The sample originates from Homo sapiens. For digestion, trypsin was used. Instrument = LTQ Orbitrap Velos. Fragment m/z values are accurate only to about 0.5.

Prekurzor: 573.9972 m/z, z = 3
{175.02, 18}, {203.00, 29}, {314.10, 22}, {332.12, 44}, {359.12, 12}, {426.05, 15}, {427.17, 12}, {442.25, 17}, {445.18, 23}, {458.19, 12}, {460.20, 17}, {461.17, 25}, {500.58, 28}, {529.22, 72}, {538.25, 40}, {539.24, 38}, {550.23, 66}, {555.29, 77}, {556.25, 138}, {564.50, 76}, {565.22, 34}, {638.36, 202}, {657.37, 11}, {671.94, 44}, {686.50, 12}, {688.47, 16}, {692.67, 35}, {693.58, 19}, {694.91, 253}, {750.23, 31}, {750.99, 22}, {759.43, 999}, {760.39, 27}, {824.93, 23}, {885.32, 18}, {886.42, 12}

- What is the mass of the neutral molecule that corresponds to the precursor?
  Evaluating 3 × (m/z − 1.00728) gives 1718.970 Da.

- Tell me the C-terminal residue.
  Lysine, i.e. K.

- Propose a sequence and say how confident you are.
  - AMEIIQQAFINVAK[Label:13C(6)15N(2)]K[Label:13C(6)15N(2)] 0.99

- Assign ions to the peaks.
  203.00 → b2
314.10 → b3-H2O
332.12 → b3
445.18 → b4
461.17 → y4
564.50 → b10-H2O²⁺
638.36 → y11²⁺
694.91 → y12²⁺
759.43 → y13²⁺
824.93 → y14²⁺

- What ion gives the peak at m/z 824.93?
  m/z 824.93 = y14²⁺; the last 14 residues (MEIIQQAFINVAKK), charge 2+.